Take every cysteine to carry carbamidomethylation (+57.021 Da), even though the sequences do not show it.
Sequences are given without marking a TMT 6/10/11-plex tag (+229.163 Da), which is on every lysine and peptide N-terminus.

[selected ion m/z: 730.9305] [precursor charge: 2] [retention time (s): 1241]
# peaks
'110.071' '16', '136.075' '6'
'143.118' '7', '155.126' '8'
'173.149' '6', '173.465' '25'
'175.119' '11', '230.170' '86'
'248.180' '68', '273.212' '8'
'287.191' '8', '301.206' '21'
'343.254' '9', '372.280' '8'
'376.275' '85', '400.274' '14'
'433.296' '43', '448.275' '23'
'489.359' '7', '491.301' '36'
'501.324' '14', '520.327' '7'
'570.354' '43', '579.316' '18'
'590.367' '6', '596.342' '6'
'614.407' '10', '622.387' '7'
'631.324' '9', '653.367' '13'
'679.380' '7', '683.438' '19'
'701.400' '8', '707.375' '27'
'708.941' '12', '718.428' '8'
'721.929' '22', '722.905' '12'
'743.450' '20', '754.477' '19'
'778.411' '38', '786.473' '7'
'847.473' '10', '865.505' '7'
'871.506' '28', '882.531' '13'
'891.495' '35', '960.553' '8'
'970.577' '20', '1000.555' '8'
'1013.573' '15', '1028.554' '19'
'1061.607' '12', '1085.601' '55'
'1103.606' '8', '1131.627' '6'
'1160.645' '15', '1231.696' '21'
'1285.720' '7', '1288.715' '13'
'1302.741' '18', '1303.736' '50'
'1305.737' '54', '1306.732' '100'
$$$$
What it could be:
* AFMQALHGK - 90%
Modifications: only the fixed ones; Formula: C61[13C]8H111N15[15N]2O15S; Mass error: +6.1 ppm; Share of listed intensity explained: 42%; Organism: Chaetomium thermophilum; Neutral mass: 1459.846 Da; Order not shown by the fragments: none
Marked peaks: 110.071 -> Imm-H; 230.170 -> tag ion; 273.212 -> a1; 301.206 -> b1; 376.275 -> y1; 433.296 -> y2; 448.275 -> b2; 570.354 -> y3; 579.316 -> b3; 679.380 -> a4; 683.438 -> y4; 707.375 -> b4; 754.477 -> y5; 778.411 -> b5; 865.505 -> y6-NH3; 882.531 -> y6; 891.495 -> b6; 1000.555 -> a7; 1013.573 -> y7; 1028.554 -> b7; 1160.645 -> y8

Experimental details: Sample origin: Thermochaetoides thermophila. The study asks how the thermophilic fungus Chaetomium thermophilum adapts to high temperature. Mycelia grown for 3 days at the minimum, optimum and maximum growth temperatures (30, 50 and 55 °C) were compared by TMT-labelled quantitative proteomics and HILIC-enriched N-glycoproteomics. Conditions of this sample: strain: CGMCC 3.17990; material: mycelium; medium: CCM medium; time: 3 days growth; temperature: 30, 50 and 55 °C mixed in one TMT set; fraction: 15. Digestion: trypsin. Spectra were recorded on Q Exactive Plus using HCD fragmentation.